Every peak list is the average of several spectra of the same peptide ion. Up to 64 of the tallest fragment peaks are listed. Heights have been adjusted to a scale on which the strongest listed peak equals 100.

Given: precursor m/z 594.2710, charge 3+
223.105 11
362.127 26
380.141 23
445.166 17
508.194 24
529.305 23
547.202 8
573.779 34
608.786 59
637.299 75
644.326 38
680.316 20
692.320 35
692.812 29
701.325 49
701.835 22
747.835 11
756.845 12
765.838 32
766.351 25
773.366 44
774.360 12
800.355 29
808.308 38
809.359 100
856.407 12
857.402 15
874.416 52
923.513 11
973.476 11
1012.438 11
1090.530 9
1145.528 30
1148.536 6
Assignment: YSEQGAGDVTEDRPEK
Confidence: 0.99
Modifications: none
Calculated mass: 1779.7911 Da
Explained intensity: 88%
Cleavages seen: 11 of 15
Annotated peaks:
  223.105 a(2)
  362.127 b(3)-H2O
  380.141 b(3)
  508.194 b(4)
  529.305 y(4)
  547.202 b(5)-H2O
  608.786 y(11)^2
  637.299 y(12)^2
  644.326 y(5)
  692.320 y(13)-H2O^2
  692.812 y(13)-NH3^2
  701.325 y(13)^2
  701.835 y(13)^2 13C
  756.845 y(14)-H2O^2
  765.838 y(14)^2
  766.351 y(14)^2 13C
  773.366 y(6)
  774.360 y(6) 13C
  800.355 y(15)-H2O^2
  808.308 b(8)
  809.359 y(15)^2
  856.407 y(7)-H2O
  857.402 y(7)-NH3
  874.416 y(7)
  973.476 y(8)
  1145.528 y(10)

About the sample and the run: Species sampled: Zea mays. Fragmentation was carried out by CID.